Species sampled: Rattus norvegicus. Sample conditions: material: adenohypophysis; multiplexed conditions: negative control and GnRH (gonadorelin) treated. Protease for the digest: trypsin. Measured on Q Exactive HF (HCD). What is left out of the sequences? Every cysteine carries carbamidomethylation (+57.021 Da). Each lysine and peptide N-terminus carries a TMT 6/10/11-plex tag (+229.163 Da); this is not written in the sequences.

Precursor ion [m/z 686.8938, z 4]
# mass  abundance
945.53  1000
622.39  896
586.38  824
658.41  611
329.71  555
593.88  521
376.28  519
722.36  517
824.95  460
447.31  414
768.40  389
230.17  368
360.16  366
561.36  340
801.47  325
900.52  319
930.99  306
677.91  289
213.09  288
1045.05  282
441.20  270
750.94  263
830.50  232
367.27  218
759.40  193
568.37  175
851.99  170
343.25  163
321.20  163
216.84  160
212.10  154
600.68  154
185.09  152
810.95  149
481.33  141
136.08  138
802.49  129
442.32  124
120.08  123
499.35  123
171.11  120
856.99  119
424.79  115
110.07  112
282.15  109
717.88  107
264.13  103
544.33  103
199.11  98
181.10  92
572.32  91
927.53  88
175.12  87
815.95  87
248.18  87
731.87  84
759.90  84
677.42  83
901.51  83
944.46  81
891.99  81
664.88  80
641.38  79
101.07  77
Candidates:
  IVGSPFDPTTEQGPQIDKK (very strong)
Mods: only the fixed ones
Formula: C115[13C]12H205N26[15N]3O37
Monoisotopic mass: 2743.5365 Da
Backbone bonds with an ion: 15 of 18
Taxon: Rattus norvegicus
Peak annotations: 101.07 is imm Q | 120.08 is imm F | 171.11 is int(PT-CO) | 181.10 is int(PT-H2O) | 185.09 is int(SP) | 199.11 is int(PT) | 213.09 is int(DP) | 230.17 is whole tag | 343.25 is b_1 | 360.16 is int(PFD) | 367.27 is y_2++ | 376.28 is y_1 | 424.79 is y_3++ | 442.32 is b_2 | 481.33 is y_4++ | 499.35 is b_3 | 568.37 is b_4-H2O | 586.38 is b_4 | 593.88 is y_6++ | 600.68 is y_12+++ | 622.39 is y_7++ | 677.42 is y_8-H2O++ | 677.91 is y_8-NH3++ | 750.94 is y_9++ | 801.47 is y_10++ | 830.50 is b_6 | 851.99 is y_11++ | 900.52 is y_12++ | 945.53 is b_7